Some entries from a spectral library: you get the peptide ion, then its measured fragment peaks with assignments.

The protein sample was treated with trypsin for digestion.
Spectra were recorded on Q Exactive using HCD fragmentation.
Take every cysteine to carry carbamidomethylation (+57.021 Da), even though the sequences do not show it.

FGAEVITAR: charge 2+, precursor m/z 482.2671
816.460(92.2) "y(8)"
806.448(27.5)
771.507(6.4)
759.439(53.6) "y(7)"
733.872(6.9)
723.426(5.9)
693.361(44.6)
688.400(78.9) "y(6)"
614.830(7.5)
606.325(8.0)
571.385(9.4)
559.357(100.0) "y(5)"
505.779(5.0)
460.289(77.5) "y(4)"
405.177(9.3) "b(4)"
377.182(5.9) "a(4)"
347.201(29.5) "y(3)"
347.138(6.6)
342.147(4.4)
330.176(4.1) "y(3)-17"
300.156(5.3) "internal AEV"
286.195(5.5)
276.135(35.5) "b(3)"
258.109(4.0) "internal GAE"
248.162(6.3)
231.113(4.9)
230.150(4.4)
227.103(5.0)
215.140(9.2) "internal IT"
205.098(68.4) "b(2)"
201.123(5.6)
201.087(15.6) "internal AE"
197.129(6.3) "internal IT-18"
195.088(15.0)
187.144(8.9) "internal IT-28"
185.165(8.1)
177.102(19.1) "a(2)"
175.119(15.8) "y(1)"
173.129(9.0)
173.092(5.6) "internal TA"
159.077(16.3)
147.113(6.1)
136.076(23.9)
131.081(17.2)
130.086(5.9)
129.103(32.4)
120.081(91.2) "F immonium"
Posterior probability: 0.99

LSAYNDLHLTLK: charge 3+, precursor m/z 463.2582
1116.607(19.9) "y(9)"
1067.450(8.7)
1049.448(7.4)
964.508(10.2)
953.546(61.2) "y(8)"
936.529(7.3)
885.346(7.9)
868.325(4.1)
839.508(28.8)
807.441(5.6)
801.350(4.1)
789.426(7.4)
756.364(7.6)
749.309(7.6)
724.473(27.8) "y(6)"
676.345(8.1)
654.244(7.3)
639.301(7.7)
637.841(11.4) "y(11)^2+"
629.331(6.5) "y(11)-17^2+"
625.302(27.0)
611.389(42.7) "y(5)"
594.322(17.6) "y(10)^2+"
593.304(11.1)
582.757(9.0)
581.772(10.7)
568.261(8.9)
558.807(35.2) "y(9)^2+"
550.296(10.9) "y(9)-17^2+"
525.225(8.4)
480.223(10.3) "internal NDLH"
477.779(11.8)
477.272(14.0) "y(8)^2+"
474.329(24.8) "y(4)"
431.088(7.3)
430.090(10.9)
393.141(10.9) "internal YND"
362.740(7.0) "y(6)^2+"
361.246(30.5) "y(3)"
361.026(8.1)
360.029(19.7)
359.029(11.5)
278.113(15.5) "internal YN"
260.197(13.5) "y(2)"
254.150(8.1) "b(3)-18"
251.151(9.7) "internal LH"
235.108(9.8) "internal AY"
207.113(43.4) "internal AY-28"
205.097(4.2)
201.123(29.6) "b(2)"
188.071(6.9)
183.150(15.8)
183.113(12.7) "b(2)-18"
173.129(47.1) "a(2)"
159.077(12.0) "internal SA"
155.118(10.2)
147.113(27.6) "y(1)"
136.076(100.0) "Y immonium"
131.082(22.9) "internal SA-28"
130.086(14.5) "y(1)-17"
129.103(30.0) "y(1)-18"
128.107(4.1)
125.107(7.8)
120.081(8.8)
Posterior probability: 0.99